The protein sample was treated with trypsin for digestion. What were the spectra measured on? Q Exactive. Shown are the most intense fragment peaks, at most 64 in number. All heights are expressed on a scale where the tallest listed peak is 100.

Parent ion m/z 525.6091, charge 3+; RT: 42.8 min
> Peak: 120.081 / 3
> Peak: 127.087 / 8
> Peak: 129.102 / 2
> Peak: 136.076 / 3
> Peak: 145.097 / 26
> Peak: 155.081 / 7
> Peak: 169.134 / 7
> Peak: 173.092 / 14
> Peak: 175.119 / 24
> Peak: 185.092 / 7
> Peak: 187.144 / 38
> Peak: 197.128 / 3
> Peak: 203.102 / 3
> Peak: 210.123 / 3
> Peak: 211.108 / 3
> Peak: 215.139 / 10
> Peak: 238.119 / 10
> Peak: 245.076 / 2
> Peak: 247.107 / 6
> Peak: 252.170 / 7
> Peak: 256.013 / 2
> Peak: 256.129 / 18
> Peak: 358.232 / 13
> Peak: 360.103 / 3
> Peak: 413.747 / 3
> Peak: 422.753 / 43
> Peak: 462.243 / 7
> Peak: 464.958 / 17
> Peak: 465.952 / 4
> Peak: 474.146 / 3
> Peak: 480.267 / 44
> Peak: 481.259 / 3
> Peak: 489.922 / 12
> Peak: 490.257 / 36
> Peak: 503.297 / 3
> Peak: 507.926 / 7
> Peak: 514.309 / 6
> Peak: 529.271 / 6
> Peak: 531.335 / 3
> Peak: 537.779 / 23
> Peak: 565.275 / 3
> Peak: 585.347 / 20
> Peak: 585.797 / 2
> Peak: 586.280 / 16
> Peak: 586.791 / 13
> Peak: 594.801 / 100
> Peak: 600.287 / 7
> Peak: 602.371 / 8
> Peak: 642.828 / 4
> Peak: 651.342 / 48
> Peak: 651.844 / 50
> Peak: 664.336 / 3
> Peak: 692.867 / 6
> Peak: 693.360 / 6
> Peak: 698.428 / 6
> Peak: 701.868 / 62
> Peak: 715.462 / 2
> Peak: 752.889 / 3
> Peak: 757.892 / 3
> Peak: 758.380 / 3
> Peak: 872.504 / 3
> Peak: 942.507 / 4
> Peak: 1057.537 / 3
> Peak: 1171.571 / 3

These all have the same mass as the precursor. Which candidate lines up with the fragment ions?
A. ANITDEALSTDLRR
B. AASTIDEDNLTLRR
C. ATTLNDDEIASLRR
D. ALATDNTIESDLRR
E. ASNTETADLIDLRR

C
b and y ions matched to peaks: 1 for A, 1 for B, 12 for C, 2 for D and 2 for E.

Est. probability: 99%
Matched peaks: 145.097 is a2, 155.081 is b2-H2O, 173.092 is b2, 175.119 is y1, 185.092 is internal TT-H2O, 187.144 is internal TL-CO, 197.128 is internal TL-H2O, 203.102 is internal TT, 215.139 is internal TL, 245.076 is internal DE, 256.129 is b3-H2O, 358.232 is y6²⁺, 360.103 is internal DDE, 413.747 is y7-H2O²⁺, 422.753 is y7²⁺, 474.146 is internal NDDE, 480.267 is y8²⁺, 514.309 is y4-NH3, 529.271 is y9-NH3²⁺, 531.335 is y4, 537.779 is y9²⁺, 585.347 is y5-NH3, 585.797 is y10-H2O²⁺, 594.801 is y10²⁺, 602.371 is y5, 642.828 is y11-NH3²⁺, 651.342 is y11²⁺, 651.844 is y11²⁺ iso1, 692.867 is y12-H2O²⁺, 693.360 is y12-NH3²⁺, 698.428 is y6-NH3, 701.868 is y12²⁺, 715.462 is y6, 942.507 is y8-NH3, 1171.571 is y10-NH3